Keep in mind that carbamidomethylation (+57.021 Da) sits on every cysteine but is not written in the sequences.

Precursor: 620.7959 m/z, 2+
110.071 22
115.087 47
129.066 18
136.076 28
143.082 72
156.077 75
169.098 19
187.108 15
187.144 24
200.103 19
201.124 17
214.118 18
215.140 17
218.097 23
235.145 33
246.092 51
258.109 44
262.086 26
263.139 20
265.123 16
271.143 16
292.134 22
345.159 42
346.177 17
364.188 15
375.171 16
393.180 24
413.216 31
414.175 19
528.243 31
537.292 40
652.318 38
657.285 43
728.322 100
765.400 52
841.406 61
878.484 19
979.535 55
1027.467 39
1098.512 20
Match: AAAGELAEDSGLH - confident, 99%
Mods: none
Elemental formula: C51H81N15O21
Calculated mass: 1239.5731 Da
Error: +3.3 ppm
Share of listed intensity explained: 50%
Cleavages seen: 9 of 12
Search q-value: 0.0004
Protein's organism: Danio rerio
Precursor neutral mass: 1239.577 Da
Peptide ends: one end was not made by the enzyme
Ion assignments: y1 = 156.08; y4 = 413.22; y5 = 528.24; y6 = 657.29; y7 = 728.32; y8 = 841.41; y10 = 1027.47; y11 = 1098.51; b2 = 143.08; b3 = 214.12; b4 = 271.14; a2 = 115.09; int AG = 129.07; int AAG = 200.10; int AGE = 258.11; imm H = 110.07

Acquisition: The sample under study is from Danio rerio. The sample: material: gut; genotype: wild type. Digested with trypsin. Acquired on Orbitrap Exploris 480 with HCD.